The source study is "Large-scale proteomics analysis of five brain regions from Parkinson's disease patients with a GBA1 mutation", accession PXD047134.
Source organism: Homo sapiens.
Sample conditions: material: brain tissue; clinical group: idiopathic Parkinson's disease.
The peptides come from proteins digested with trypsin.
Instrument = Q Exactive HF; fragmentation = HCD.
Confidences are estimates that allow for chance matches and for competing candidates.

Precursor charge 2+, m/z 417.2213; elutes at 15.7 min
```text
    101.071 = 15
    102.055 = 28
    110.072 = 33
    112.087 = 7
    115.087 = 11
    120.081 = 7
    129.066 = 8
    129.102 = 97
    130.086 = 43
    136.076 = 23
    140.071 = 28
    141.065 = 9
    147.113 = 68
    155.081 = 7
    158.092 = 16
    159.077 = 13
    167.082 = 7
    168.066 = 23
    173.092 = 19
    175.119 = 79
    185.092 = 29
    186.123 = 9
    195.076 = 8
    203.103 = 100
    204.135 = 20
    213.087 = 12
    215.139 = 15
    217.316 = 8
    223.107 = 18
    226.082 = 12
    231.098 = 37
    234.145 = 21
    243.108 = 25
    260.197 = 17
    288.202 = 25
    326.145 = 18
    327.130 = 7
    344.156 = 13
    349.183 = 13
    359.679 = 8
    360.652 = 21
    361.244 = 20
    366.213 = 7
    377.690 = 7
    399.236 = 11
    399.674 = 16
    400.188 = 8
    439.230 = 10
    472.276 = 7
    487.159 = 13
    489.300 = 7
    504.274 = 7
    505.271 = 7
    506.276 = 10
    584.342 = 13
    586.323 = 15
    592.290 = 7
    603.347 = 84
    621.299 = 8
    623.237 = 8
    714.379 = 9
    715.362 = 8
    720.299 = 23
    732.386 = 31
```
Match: TENQTIK 0.99
Modifications: none; Chemical formula: C34H60N10O14; Calculated mass: 832.4290 Da; Mass error: -1.2 ppm; Matched intensity: 48%; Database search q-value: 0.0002; From protein: Ankyrin-2 (ANK2, Q01484); Residues: 2045-2051; Neutral mass: 832.428 Da
Fragment assignments:
| m/z | ion |
|---|---|
| 147.113 | y1 |
| 260.197 | y2 |
| 361.244 | y3 |
| 489.300 | y4 |
| 603.347 | y5 |
| 732.386 | y6 |
| 231.098 | b2 |
| 129.102 | y1-H2O |
| 130.086 | y1-NH3 |
| 472.276 | y4-NH3 |
| 586.323 | y5-NH3 |
| 714.379 | y6-H2O |
| 715.362 | y6-NH3 |
| 213.087 | b2-H2O |
| 327.130 | b3-H2O |
| 203.103 | a2 |
| 326.145 | internal-NQT-H2O |
| 344.156 | internal-NQT |
| 101.071 | Imm-Q |
| 102.055 | Imm-E |